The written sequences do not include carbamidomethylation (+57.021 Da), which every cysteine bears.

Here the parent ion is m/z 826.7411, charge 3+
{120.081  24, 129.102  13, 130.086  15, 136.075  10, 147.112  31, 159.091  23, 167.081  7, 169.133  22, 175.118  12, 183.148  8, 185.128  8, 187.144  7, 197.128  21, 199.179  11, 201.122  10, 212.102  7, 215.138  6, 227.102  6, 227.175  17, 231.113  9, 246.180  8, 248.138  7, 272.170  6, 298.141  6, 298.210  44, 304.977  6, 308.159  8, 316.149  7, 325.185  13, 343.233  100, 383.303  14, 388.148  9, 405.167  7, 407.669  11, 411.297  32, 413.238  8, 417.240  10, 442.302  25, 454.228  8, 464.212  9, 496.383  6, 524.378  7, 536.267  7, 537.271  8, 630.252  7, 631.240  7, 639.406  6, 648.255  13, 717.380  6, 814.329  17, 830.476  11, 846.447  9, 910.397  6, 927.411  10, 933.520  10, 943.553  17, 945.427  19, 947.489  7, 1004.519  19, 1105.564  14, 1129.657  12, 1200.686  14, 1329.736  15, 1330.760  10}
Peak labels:
120.08 imm. F
129.10 y1-H2O
130.09 y1-NH3
147.11 y1
159.09 imm. W
169.13 internal VP-CO
187.14 internal LT-CO
197.13 internal VP
199.18 internal II-CO
201.12 internal SI
212.10 internal NP
215.14 internal LT
227.18 internal II
246.18 y2
248.14 a2
298.14 internal ISD-H2O
316.15 internal ISD
343.23 y3
388.15 b3-NH3
442.30 y4
630.25 b5-H2O
648.26 b5
814.33 b7-H2O
846.45 y7
927.41 b8-H2O
945.43 b8
947.49 y8
1004.52 y9
1105.56 y10
Candidate: QFEENPSIISDLTGTSMWVPVK (prob. 90%)
Mods: none | Elemental formula: C111H172N26O36S | Mass error: -5.4 ppm | From protein: GPI inositol-deacylase (Pgap1, Q3UUQ7) | Residues: 332-353 | Measured neutral mass: 2477.201 Da

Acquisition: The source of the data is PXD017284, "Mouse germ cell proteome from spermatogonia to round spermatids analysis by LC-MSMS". The sample under study is from Mus musculus. Protease used: trypsin. The instrument was Q Exactive HF, and the fragmentation method was HCD.